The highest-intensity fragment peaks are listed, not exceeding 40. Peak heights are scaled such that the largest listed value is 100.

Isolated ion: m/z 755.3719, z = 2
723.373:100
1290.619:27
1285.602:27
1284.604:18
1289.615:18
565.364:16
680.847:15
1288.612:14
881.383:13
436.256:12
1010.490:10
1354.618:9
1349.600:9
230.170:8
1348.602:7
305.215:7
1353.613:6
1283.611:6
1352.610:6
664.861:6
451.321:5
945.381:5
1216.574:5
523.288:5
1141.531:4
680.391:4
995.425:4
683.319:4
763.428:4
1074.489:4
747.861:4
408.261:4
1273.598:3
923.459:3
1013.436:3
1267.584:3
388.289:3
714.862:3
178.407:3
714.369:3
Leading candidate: [TMTpro]-MSC[Carbamidomethyl]M[Oxidation]DNK[TMTpro]
Probability: 90%
Calculated mass: 1508.7283 Da; Mass error: +0.7 ppm; Share of listed intensity explained: 49%; Bonds covered: 6 of 6; Source protein: Filamin-A (FLNA, P21333); Residues: 1400-1406; Protein's organism: Homo sapiens; Neutral mass: 1508.729 Da; Order not fixed by the main ion series: none
Interpreted peaks:
723.373:100 <parent-CH4SO²⁺>
1290.619:27 <?>
1285.602:27 <?>
1284.604:18 <?>
1289.615:18 <?>
565.364:16 <y2>
680.847:15 <?>
1288.612:14 <?>
881.383:13 <b5-CH4SO>
436.256:12 <b1>
1010.490:10 <y6-CH4SO>
1354.618:9 <?>
1349.600:9 <?>
230.170:8 <?>
1348.602:7 <?>
305.215:7 <tag ion>
1353.613:6 <?>
1283.611:6 <?>
1352.610:6 <?>
664.861:6 <?>
451.321:5 <y1>
945.381:5 <b5>
1216.574:5 <?>
523.288:5 <b2>
1141.531:4 <?>
680.391:4 <y3>
995.425:4 <b6-CH4SO>
683.319:4 <b3>
763.428:4 <y4-CH4SO>
1074.489:4 <y6>
747.861:4 <?>
408.261:4 <a1>
1273.598:3 <?>
923.459:3 <y5-CH4SO>
1013.436:3 <?>
1267.584:3 <?>
388.289:3 <?>
714.862:3 <?>
178.407:3 <?>
714.369:3 <?>

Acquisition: The sample was sourced from Homo sapiens. Sample conditions: strain: HCT116; material: cell lysate; extract: soluble fraction after 48-58 °C heat gradient; multiplexed treatments: water control, O-acetyl-ADP-ribose, ADP-ribose, nicotinamide, NAD, AMP (1 mM each). Proteolysis: trypsin. Which instrument and fragmentation? Orbitrap Fusion Lumos and HCD.